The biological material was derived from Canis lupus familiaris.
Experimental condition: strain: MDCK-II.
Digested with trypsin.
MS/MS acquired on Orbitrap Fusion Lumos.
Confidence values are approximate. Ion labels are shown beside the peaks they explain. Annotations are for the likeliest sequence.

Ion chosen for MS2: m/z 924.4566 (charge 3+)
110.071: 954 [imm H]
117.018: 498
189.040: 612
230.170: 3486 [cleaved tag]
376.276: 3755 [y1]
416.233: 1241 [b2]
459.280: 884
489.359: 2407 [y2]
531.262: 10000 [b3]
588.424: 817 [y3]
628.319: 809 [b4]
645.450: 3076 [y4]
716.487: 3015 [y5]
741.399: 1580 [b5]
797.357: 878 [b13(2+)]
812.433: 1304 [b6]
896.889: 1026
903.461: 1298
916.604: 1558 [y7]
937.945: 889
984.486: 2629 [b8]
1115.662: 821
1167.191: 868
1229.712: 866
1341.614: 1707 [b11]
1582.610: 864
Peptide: [+229.1629]-GEDPLAGDQNDHDM[+15.9949]DSIAGVLK[+229.1629] (secure)
Chemical formula: C110[13C]8H189N29[15N]2O43S
Calculated mass: 2770.3485 Da
Precursor mass error: -0.2 ppm
Intensity explained: 82%
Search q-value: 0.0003
Neutral mass: 2770.348 Da
Residues the ladder does not order: G1-E2, G7-D8, Q9-D11, H12-D13, M14-D15, S16-I17